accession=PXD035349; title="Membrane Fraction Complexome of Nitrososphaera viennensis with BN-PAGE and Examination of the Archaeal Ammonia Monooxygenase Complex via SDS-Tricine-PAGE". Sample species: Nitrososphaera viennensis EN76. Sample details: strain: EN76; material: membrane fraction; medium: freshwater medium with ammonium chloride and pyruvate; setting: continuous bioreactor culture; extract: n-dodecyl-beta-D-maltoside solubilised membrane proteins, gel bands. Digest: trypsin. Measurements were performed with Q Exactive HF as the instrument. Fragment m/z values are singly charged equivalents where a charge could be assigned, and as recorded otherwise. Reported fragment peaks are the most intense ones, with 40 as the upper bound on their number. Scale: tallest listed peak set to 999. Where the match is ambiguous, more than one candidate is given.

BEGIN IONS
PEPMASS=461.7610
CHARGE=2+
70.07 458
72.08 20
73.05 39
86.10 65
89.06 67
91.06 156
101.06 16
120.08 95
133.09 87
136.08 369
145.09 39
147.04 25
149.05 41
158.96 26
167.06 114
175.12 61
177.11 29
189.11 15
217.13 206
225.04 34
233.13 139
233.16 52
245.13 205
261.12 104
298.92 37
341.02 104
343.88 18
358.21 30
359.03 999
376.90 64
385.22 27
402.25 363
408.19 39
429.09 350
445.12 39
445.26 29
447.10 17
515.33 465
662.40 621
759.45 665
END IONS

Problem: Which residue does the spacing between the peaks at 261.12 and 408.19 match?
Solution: Measured gap 147.07 versus residue mass 147.07: a match to phenylalanine (F).

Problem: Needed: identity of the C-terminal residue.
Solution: R (arginine).

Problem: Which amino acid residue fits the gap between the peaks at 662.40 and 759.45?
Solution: A gap of 97.05 fits proline (P), residue mass 97.05.

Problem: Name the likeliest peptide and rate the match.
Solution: YPFIGGLR
Probability: 99%

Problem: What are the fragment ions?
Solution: 759.45 is y7, 662.40 is y6, 515.33 is y5, 70.07 is immonium P, 136.08 is immonium Y, 402.25 is y4, 217.13 is int. PF-CO, 245.13 is int. PF, 233.13 is a2, 261.12 is b2, 120.08 is immonium F, 86.10 is immonium L/I, 175.12 is y1, 408.19 is b3, 358.21 is int. PFI, 385.22 is y4-NH3

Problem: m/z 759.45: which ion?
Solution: At m/z 759.45: y7, corresponding to the last 7 residues (PFIGGLR), charge 1+.

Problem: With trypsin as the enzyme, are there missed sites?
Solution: None were missed.

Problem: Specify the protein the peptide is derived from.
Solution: NADH-quinone oxidoreductase subunit H (nuoH, A0A060HJG6), residues 208 to 215.